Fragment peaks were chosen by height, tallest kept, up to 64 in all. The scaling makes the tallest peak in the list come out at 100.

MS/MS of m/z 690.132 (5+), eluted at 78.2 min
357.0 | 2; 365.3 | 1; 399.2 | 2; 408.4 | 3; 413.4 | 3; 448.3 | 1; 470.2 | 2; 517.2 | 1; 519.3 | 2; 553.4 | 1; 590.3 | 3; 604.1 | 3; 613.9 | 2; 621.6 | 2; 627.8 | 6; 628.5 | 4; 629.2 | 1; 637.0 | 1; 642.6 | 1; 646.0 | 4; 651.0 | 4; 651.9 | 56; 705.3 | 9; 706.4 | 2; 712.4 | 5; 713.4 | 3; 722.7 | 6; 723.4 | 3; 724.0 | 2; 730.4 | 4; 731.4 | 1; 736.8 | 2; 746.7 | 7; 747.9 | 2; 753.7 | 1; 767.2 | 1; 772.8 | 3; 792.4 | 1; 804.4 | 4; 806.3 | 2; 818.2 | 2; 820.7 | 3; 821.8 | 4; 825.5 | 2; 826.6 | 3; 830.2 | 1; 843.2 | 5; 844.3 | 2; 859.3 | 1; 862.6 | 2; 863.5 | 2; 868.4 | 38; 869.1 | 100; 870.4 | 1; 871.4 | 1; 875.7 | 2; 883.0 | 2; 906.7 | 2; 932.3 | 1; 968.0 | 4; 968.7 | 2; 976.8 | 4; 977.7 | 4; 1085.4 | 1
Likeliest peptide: LGDTQQSIPGNEERFDSYPMVLGAQHFHSGK with an M+1 precursor (very weak, 30%)
Annotation:
- 705.3: y13^2
- 868.4: y23^3
- 730.4: b7
- 843.2: b8 +I
- 731.4: b7 iso1
- 844.3: b8 iso1

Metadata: Species sampled: Homo sapiens. Experimental condition: material: cancer cells. The peptides come from proteins digested with trypsin. The peptide ions were fragmented by CID; the mass spectrometer was LTQ Orbitrap Velos. Fragment m/z values are accurate only to about 0.5.